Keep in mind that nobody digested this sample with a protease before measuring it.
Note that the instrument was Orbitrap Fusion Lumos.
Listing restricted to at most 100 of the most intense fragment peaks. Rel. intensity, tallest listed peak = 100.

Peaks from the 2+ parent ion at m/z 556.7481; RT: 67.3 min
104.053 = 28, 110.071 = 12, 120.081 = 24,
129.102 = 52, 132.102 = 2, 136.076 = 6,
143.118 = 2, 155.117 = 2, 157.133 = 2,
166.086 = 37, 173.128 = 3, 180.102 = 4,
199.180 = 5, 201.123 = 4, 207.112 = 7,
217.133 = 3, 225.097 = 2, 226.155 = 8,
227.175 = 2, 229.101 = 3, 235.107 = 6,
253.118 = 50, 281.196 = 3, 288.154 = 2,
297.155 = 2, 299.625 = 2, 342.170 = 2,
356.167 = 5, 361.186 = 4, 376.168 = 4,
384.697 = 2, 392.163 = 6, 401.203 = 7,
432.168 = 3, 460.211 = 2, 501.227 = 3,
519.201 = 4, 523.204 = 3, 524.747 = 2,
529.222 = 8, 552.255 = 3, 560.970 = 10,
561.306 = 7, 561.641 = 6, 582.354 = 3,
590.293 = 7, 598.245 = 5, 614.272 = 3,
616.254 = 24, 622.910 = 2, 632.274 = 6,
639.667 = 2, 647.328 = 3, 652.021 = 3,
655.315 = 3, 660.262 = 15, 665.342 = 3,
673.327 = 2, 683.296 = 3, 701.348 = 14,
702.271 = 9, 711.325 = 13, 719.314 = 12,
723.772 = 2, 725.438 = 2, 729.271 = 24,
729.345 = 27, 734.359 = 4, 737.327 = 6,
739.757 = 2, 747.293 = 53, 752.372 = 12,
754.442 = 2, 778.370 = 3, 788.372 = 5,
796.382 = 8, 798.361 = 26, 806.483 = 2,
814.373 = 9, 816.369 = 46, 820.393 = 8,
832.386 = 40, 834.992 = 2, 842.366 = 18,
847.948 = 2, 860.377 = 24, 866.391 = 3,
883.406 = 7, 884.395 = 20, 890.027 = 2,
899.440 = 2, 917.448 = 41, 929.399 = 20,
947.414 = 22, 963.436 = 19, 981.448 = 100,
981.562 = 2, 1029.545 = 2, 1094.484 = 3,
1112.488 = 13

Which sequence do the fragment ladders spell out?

Precursor m/z = 556.7481, charge = 2+, neutral mass = 1111.482 Da.

Take water plus a proton (19.018) as the start and read the y series from the C-terminus:
y1 166.086: +147.068 = F
y2 253.118: +87.032 = S
y(n) 590.293: +337.175 = residues left unassigned
y(n) 737.327: +147.034 = M(+15.99)
y(n) 884.395: +147.068 = F
y(n) 981.448: +97.053 = P
Interval from the last y ion to the full peptide (MH+): 131.04 = M

b series, N-terminal end first, starting from the mass of a proton (1.007):
b2 229.101: +228.094 = tentatively D + L/I, or E + V, or M + P, or N + N, order unknown
b3 376.168: +147.067 = F
b4 523.204: +147.036 = M(+15.99)
b5 660.262: +137.058 = H
b6 747.293: +87.031 = S
b7 860.377: +113.084 = L/I
b8 947.414: +87.037 = S
Delta mass, final b ion to full peptide (MH+ minus water): 147.06 = F

MPFM[Oxidation]HSLSF, calculated mass 1111.483 Da, is the peptide that was matched. Note that the steps do not separate L from I.

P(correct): 0.99
Fragment annotation: 104.053 immonium M; 110.071 immonium H; 120.081 immonium F; 166.086 y(1); 173.128 internal SL-CO; 201.123 internal SL; 225.097 internal HS; 229.101 b(2); 235.107 y(2)-H2O; 253.118 y(2); 288.154 internal SLS; 376.168 b(3); 392.163 internal PFM[Oxidation]; 432.168 internal FM[Oxidation]H; 519.201 internal FM[Oxidation]HS; 523.204 b(4); 524.747 prec-CH4SO++; 529.222 internal PFM[Oxidation]H; 590.293 y(5); 616.254 internal PFM[Oxidation]HS; 660.262 b(5); 673.327 y(6)-CH4SO; 683.296 b(6)-CH4SO; 719.314 y(6)-H2O; 737.327 y(6); 747.293 b(6); 796.382 b(7)-CH4SO; 820.393 y(7)-CH4SO; 832.386 a(7); 842.366 b(7)-H2O; 860.377 b(7); 866.391 y(7)-H2O; 883.406 b(8)-CH4SO; 884.395 y(7); 917.448 y(8)-CH4SO; 929.399 b(8)-H2O; 947.414 b(8); 963.436 y(8)-H2O; 981.448 y(8); 1112.488 prec